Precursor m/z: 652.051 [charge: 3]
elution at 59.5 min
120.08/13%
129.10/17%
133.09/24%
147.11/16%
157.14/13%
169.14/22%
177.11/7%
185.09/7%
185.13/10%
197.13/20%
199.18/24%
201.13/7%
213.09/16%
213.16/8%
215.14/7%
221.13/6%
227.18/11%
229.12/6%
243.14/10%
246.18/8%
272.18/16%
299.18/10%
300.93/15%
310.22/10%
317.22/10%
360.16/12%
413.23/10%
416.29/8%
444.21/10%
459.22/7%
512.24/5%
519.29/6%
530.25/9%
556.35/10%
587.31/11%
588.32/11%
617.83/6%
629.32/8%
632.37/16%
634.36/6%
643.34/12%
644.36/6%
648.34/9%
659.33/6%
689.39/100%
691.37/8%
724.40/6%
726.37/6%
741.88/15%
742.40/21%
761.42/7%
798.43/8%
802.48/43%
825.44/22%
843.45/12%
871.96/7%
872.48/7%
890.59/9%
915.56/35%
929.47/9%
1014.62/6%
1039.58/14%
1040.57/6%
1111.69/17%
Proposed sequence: LASEELVTPVLIGSEVAVK
Assignment confidence: firm, 99%
PTMs: none | Calculated monoisotopic mass: 1953.1034 Da | Bonds covered: 14 of 18 | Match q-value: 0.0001 | Protein match: Phosphate acetyltransferase (pta, A0AAW9JQK3) | Species: Carnobacterium maltaromaticum
Assigned peaks: 147.11 = y1; 246.18 = y2; 317.22 = y3; 416.29 = y4; 632.37 = y6; 689.39 = y7; 802.48 = y8; 915.56 = y9; 1014.62 = y10; 1111.69 = y11; 556.35 = y11 2+; 185.13 = b2; 530.25 = b5; 643.34 = b6; 742.40 = b7; 843.45 = b8; 1039.58 = b10; 129.10 = y1-H2O; 512.24 = b5-H2O; 724.40 = b7-H2O; 825.44 = b8-H2O; 157.14 = a2; 169.14 = internal-PV-CO; 197.13 = internal-PV; 199.18 = internal-LI-CO; 201.13 = internal-VT; 213.16 = internal-LV; 215.14 = internal-EL-CO; 227.18 = internal-LI; 229.12 = internal-EV; 243.14 = internal-EL; 310.22 = internal-PVL; 459.22 = internal-SEEL

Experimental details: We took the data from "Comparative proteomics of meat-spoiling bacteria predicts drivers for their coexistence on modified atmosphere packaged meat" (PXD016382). The sample was digested using trypsin. Fragmentation: HCD; instrument: Q Exactive HF-X.